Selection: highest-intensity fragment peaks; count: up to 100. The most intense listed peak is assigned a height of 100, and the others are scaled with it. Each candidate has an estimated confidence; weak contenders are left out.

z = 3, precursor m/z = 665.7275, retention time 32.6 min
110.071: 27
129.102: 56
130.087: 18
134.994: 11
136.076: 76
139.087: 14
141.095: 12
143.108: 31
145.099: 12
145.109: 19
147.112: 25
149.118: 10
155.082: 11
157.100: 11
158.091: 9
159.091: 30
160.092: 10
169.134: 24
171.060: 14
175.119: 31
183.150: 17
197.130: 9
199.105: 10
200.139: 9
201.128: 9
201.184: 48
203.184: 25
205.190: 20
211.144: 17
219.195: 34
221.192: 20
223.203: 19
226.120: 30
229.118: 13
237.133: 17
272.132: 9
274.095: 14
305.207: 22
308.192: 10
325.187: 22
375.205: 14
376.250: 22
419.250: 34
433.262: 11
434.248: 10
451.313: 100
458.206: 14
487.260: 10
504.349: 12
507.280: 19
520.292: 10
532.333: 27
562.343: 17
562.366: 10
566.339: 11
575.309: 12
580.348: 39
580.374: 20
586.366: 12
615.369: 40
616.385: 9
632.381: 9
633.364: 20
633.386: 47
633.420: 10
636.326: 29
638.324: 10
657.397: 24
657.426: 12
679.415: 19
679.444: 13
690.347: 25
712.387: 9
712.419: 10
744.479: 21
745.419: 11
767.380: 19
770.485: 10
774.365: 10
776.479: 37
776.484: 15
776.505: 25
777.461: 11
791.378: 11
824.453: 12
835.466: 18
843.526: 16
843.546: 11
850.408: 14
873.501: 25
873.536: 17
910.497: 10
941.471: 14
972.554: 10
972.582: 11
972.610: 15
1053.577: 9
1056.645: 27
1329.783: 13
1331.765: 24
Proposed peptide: [iTRAQ8plex]-NLTPIVGGYPVEK[iTRAQ8plex]
Estimated probability: 0.99
Alternative assignments: none found
Mods: an iTRAQ 8-plex tag on the N-terminus and an iTRAQ 8-plex tag on K13; Share of listed intensity explained: 27%; Bond coverage: 11 of 12; Protein: Leprecan-like alpha-helical domain-containing protein (CRTAP, A0ABI7WC97); Protein positions: 280-292; Order taken from the database: none
Peak identities: y1 451.313, imm(Y) 136.076, b3 633.386, b3-H2O 615.369, y2 580.348, b1 419.250, b8 1056.645, b2 532.333, cleaved tag 305.207, y9 2+ 633.364, y3 679.415, y2-H2O 562.343, b5 843.526, y4 776.484, a2 504.349, b4-H2O 712.419, y7 1053.577

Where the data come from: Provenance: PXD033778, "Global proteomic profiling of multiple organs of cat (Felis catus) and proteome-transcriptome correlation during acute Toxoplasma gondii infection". Species sampled: Felis catus. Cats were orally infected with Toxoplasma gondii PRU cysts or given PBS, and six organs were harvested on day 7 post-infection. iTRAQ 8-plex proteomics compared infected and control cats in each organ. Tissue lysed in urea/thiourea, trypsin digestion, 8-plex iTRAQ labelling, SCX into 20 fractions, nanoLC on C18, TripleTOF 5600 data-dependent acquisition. Sample conditions: time: 7 days post-infection. The enzyme used for digestion was trypsin. Data acquired on TripleTOF 5600.